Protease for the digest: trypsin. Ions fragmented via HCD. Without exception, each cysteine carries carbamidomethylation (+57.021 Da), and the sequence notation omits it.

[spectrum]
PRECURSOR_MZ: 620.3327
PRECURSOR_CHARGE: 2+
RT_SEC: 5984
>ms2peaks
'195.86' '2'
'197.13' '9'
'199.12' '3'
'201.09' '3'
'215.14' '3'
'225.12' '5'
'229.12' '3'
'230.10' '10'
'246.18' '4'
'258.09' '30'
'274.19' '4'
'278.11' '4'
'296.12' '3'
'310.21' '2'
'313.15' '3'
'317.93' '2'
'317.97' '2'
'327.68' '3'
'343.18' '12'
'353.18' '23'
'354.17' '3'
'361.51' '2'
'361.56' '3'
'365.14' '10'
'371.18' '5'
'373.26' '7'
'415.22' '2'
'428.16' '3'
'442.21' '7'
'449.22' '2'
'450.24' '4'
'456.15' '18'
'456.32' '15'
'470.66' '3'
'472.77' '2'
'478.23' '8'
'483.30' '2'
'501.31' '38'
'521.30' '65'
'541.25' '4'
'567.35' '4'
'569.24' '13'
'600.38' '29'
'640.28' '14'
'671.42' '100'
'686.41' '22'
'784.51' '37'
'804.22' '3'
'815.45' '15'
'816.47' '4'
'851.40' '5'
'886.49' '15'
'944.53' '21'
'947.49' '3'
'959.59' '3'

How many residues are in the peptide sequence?
Residue count: 11.

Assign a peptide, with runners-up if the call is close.
[-17.0265]-QSPCIAVQVVR
How sure: 99%
Other contenders: none in contention

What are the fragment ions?
int PC-CO = 230.10, int PC = 258.09, y2 = 274.19, b3-H2O = 278.11, b3 = 296.12, int PCI = 371.18, y3 = 373.26, a4 = 428.16, int PCIA = 442.21, b4 = 456.15, y8++ = 472.77, y4 = 501.31, y9++ = 521.30, b5 = 569.24, y5 = 600.38, b6 = 640.28, y6 = 671.42, y7 = 784.51, y8 = 944.53